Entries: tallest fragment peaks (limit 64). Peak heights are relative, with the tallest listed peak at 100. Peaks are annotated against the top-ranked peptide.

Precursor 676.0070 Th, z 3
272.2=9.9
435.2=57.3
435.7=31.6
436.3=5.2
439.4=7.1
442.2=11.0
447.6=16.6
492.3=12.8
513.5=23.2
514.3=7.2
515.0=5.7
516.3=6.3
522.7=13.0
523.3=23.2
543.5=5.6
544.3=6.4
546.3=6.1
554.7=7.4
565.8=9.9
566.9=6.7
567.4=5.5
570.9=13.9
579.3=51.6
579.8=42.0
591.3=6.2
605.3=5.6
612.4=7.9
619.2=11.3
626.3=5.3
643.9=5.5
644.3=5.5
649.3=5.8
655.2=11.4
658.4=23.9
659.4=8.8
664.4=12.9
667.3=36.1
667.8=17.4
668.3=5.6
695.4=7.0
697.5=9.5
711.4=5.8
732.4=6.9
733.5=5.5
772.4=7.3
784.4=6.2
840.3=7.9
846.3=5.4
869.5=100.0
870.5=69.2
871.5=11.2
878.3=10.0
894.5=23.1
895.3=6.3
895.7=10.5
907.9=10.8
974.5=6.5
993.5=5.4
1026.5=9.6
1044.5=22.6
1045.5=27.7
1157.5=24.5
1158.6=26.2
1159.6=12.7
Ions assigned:
  272.2 y2
  435.2 y8++
  442.2 y4
  522.7 b10++
  543.5 y5
  579.3 b11++
  658.4 y6
  659.4 y6 isotope
  772.4 y7
  869.5 y8
  870.5 y8 isotope
  878.3 b17++
  1026.5 b10-H2O
  1044.5 b10
  1157.5 b11
Peptide: MNLHPPPDAALPNDTGLPR
Probability correct: 90%
Formula: C88H140N26O27S; Calculated monoisotopic mass: 2025.0102 Da; Mass error: -5.4 ppm; Matched intensity: 43%; Order taken from the database: M1-A10, G16-L17, P18-R19

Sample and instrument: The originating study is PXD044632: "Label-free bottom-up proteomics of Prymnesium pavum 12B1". Species sampled: Prymnesium parvum. Recorded for this sample: strain: 12B1; material: lyophilized cell pellet; extract: tryptic peptides (urea/SDS lysate). The protease used was trypsin. Precursors were fragmented using CID; instrument: Orbitrap Fusion. MS2 resolution: low (0.5 m/z tolerance).